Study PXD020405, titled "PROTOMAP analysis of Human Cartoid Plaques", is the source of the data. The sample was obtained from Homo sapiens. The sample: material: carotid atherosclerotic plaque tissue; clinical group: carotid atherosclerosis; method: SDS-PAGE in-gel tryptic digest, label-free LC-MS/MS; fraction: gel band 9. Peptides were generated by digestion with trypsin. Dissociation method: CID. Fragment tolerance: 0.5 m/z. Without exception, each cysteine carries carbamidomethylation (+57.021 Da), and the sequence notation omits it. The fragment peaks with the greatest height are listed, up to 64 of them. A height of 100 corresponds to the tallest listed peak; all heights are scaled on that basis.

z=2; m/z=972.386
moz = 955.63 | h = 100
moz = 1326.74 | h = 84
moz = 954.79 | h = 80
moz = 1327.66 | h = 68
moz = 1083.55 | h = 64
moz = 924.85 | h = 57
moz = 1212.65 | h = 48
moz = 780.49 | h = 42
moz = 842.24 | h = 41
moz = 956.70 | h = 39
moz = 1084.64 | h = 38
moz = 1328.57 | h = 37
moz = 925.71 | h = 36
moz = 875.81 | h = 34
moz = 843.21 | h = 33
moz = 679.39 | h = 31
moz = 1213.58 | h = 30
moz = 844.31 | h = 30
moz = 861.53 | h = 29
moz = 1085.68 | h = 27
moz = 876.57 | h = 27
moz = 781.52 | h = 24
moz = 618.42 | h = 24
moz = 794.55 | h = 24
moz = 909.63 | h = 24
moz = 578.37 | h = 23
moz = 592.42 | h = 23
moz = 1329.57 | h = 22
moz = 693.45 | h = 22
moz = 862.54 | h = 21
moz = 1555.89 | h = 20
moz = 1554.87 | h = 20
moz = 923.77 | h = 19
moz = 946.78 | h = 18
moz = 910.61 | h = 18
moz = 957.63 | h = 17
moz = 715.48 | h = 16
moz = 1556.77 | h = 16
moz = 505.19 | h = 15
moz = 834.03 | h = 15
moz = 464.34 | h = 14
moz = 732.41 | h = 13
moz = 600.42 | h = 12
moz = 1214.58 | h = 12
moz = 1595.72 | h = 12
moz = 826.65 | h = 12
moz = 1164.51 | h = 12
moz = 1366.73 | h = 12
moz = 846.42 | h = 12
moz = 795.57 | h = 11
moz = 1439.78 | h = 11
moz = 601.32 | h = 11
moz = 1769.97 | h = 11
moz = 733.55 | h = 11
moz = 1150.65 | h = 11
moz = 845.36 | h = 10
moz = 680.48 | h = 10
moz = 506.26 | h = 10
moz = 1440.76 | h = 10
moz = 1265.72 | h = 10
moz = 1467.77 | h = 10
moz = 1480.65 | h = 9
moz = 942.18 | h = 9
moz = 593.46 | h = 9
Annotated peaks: y10 at 1326.74; y10 13C at 1327.66; y8 at 1083.55; y9 at 1212.65; y6 at 780.49; y13^2 at 842.24; y8 13C at 1084.64; y5 at 679.39; y9 13C at 1213.58; b7 at 861.53; y6 13C at 781.52; b5 at 618.42; y4 at 578.37; b7 13C at 862.54; y12 13C at 1555.89; y12 at 1554.87; b6-NH3 at 715.48; b4 at 505.19; y3 at 464.34; b6 at 732.41; b5-H2O at 600.42; b9 at 1164.51; b11 at 1366.73; y11 at 1439.78; y5 13C at 680.48; y11 13C at 1440.76; b10 at 1265.72; b12 at 1480.65
Ranked matches:
1. TCQDINECE(+14.02)TTNECR 90%
Mods: methylation on E9; Chemical formula: C72H118N24O33S3; Matched intensity: 47%; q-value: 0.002; Source protein: EGF-containing fibulin-like extracellular matrix protein 1 (EFEMP1, Q12805); Protein positions: 331-345; Protein's organism: Homo sapiens; Precursor neutral mass: 1942.757 Da